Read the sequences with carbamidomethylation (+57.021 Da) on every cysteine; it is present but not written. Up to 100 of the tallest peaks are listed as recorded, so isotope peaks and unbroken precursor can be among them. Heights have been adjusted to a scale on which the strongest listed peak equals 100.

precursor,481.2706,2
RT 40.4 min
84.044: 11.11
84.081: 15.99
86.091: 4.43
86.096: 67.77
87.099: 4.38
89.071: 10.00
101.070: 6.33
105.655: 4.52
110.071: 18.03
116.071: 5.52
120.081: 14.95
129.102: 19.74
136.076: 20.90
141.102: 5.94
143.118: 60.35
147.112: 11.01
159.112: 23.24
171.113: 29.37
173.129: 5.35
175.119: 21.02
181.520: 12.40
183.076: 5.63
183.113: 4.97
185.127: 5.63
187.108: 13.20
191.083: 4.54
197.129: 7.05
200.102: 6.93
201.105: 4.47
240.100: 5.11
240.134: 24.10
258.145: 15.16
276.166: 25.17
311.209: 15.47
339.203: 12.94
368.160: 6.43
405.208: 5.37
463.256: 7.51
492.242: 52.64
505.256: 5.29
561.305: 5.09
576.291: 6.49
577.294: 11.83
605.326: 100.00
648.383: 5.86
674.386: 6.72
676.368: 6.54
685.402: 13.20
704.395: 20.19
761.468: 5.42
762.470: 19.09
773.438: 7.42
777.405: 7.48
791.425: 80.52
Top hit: GLSVLSETR (0.99)
Mods: none | Chemical formula: C40H72N12O15 | Precursor error: +2.7 ppm | Explained intensity: 63% | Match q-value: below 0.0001 | Protein: Uncharacterized protein (TGME49_313770, S8EU38) | Precursor neutral mass: 960.527 Da | Order not shown by the fragments: G1-L2
Fragment assignments:
| m/z | ion |
|---|---|
| 175.119 | y1 |
| 276.166 | y2 |
| 405.208 | y3 |
| 492.242 | y4 |
| 605.326 | y5 |
| 704.395 | y6 |
| 791.425 | y7 |
| 171.113 | b2 |
| 258.145 | b3 |
| 240.134 | b3-H2O |
| 339.203 | b4-H2O |
| 143.118 | a2 |
| 159.112 | int(SV-CO) |
| 187.108 | int(SV) |
| 84.044 | immonium E-H2O |
| 86.096 | immonium L/I |
| 87.099 | immonium L/I isotope |

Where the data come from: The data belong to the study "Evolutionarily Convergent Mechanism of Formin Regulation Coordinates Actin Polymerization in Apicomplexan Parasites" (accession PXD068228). Biological source: Toxoplasma gondii ME49. Sample conditions: strain: ME49; extract: in-gel tryptic digest. Proteolysis: trypsin. For these measurements the instrument was Orbitrap Eclipse.